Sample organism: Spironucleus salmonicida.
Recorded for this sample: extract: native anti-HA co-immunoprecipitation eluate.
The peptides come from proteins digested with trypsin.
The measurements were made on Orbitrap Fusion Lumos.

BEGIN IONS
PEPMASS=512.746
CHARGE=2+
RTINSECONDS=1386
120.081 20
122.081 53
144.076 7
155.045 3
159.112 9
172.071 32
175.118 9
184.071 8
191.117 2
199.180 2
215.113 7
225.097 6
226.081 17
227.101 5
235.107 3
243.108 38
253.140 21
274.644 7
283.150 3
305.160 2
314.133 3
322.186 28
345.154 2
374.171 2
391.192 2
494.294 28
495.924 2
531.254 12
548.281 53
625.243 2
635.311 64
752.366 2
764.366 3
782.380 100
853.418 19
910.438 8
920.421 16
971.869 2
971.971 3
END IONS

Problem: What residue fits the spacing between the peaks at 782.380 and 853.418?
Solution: The gap equals 71.038 and corresponds to alanine (A), which has a residue mass of 71.037.

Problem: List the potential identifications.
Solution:
1. NGAFSPEFR (99%)

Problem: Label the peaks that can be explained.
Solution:
immonium F	120.081
a2	144.076
b2-NH3	155.045
b2	172.071
y1	175.118
a3	215.113
b3-H2O	225.097
b3-NH3	226.081
internal PE	227.101
internal FS	235.107
b3	243.108
y4^2+	274.644
y2-NH3	305.160
internal SPE	314.133
y2	322.186
internal PEF	374.171
y4-NH3	531.254
y4	548.281
y5	635.311
y6-H2O	764.366
y6	782.380
y7	853.418
y8	910.438